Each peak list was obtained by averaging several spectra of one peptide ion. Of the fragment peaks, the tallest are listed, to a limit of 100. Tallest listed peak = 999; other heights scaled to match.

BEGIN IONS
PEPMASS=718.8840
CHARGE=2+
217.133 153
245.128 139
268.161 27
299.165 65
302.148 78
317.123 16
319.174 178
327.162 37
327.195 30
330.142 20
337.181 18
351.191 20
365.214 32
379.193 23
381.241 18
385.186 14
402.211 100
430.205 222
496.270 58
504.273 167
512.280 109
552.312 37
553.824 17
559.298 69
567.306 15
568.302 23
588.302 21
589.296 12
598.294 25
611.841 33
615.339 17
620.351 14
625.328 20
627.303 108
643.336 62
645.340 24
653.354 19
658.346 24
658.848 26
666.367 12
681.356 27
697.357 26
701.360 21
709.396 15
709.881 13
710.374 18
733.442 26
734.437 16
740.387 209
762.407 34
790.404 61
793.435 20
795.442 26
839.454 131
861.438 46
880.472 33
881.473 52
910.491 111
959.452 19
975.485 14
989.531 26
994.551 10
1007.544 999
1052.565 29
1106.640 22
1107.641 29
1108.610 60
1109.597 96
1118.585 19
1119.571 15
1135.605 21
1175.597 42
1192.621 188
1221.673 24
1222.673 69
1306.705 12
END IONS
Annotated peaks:
m/z 365.214: y3
m/z 512.280: y4
m/z 627.303: y5
m/z 740.387: y6
m/z 839.454: y7
m/z 910.491: y8
m/z 1007.544: y9
m/z 504.273: y9 2+
m/z 1135.605: y10
m/z 568.302: y10 2+
m/z 1192.621: y11
m/z 653.354: y12 2+
m/z 245.128: b2
m/z 302.148: b3
m/z 430.205: b4
m/z 598.294: b6
m/z 697.357: b7
m/z 989.531: y9-H2O
m/z 1118.585: y10-NH3
m/z 559.298: y10-H2O 2+
m/z 1175.597: y11-NH3
m/z 588.302: y11-NH3 2+
m/z 217.133: a2
m/z 402.211: a4
m/z 268.161: internal-PAV
m/z 299.165: internal-LGQ
m/z 381.241: internal-PAVL
m/z 496.270: internal-PAVLD
m/z 643.336: internal-PAVLDF
m/z 1119.571: y10-NH3 13C
Putative peptide: MLGQPAVLDFFAK
Confidence in the match: confident, 99%
Mods: none
Elemental formula: C68H105N15O17S
Calculated mass: 1435.7534 Da
Intensity explained: 70%
Cleavages seen: 10 of 12
Stretches of unproven order: F11-K13

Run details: The origin of the sample is Zea mays. Frag. method: CID.